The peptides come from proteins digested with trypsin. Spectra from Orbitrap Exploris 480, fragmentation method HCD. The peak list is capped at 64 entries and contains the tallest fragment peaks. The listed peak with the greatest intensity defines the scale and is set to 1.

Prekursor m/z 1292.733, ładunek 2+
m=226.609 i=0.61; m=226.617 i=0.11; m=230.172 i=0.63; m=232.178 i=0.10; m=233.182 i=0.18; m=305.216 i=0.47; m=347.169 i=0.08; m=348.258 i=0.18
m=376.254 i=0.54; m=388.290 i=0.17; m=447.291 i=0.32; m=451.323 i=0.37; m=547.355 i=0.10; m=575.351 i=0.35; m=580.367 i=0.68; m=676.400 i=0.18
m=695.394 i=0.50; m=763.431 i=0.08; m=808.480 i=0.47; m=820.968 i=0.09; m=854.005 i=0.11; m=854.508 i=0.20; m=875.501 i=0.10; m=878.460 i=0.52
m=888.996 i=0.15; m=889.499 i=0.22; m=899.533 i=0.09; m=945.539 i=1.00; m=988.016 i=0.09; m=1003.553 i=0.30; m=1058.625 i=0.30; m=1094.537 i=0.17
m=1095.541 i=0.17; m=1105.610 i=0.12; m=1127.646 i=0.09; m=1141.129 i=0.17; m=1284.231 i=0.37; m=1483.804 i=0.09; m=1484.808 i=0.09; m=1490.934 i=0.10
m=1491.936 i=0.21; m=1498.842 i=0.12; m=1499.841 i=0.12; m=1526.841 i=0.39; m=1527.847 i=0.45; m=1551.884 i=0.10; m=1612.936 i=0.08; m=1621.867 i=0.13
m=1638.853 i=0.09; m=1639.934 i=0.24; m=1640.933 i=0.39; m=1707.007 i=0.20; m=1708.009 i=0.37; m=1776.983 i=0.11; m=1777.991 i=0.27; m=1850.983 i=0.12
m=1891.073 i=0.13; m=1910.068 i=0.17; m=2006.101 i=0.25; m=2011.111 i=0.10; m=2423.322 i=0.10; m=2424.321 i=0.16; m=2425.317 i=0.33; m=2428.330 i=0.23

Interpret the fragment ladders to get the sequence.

For precursor m/z 1292.733 and charge 2+: neutral mass 2583.451 Da.

From a start of water plus a proton (19.018), the y ions read from the C-terminal end:
y1 451.323: +432.305 = K(+304.21)
y2 580.367: +129.044 = E
y3 695.394: +115.027 = D
y4 808.480: +113.086 = L/I
y5 945.539: +137.059 = H
y6 1058.625: +113.086 = L/I
y7 1490.934: +432.309 = K(+304.21)
y9 1707.007: +216.073 = a gap that may be D + T, or E + S (this step gives no order)
From the last y ion to the whole peptide (MH+): 877.45 = a gap, not read here

b series (read from the N-terminus; start 1.007, a proton):
b1 376.254: +375.247 = A with the terminal +304.21
b2 447.291: +71.037 = A
b3 575.351: +128.060 = Q
b4 676.400: +101.049 = T
b5 763.431: +87.031 = S
b6 878.460: +115.029 = D
b8 1094.537: +216.077 = a gap that may be C + L/I, or D + T, or E + S (this step gives no order)
b9 1526.841: +432.304 = K(+304.21)
b10 1639.934: +113.093 = L/I
b11 1776.983: +137.049 = H

Putting the steps together: [TMTpro]-AAQTSD<216.077>K[TMTpro]LHLDEK[TMTpro]. This is not a full sequence. L is written for L/I.

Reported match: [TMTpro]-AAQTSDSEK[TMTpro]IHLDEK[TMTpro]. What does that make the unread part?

216.077: SE, 216.075 by calculation
Total: 2583.433 Da calculated, 2583.451 Da from the precursor.

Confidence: secure, 99%
Interpreted peaks:
  305.216 intact tag
  348.258 a1
  376.254 b1
  447.291 b2
  451.323 y1
  547.355 a3
  575.351 b3
  580.367 y2
  676.400 b4
  695.394 y3
  763.431 b5
  808.480 y4
  854.005 y9(2+)
  854.508 y9(2+) 13C
  878.460 b6
  888.996 b11(2+)
  889.499 b11(2+) 13C
  945.539 y5
  1058.625 y6
  1094.537 b8
  1095.541 b8 13C
  1490.934 y7
  1498.842 a9
  1499.841 a9 13C
  1526.841 b9
  1527.847 b9 13C
  1639.934 b10
  1640.933 b10 13C
  1707.007 y9
  1708.009 y9 13C
  1776.983 b11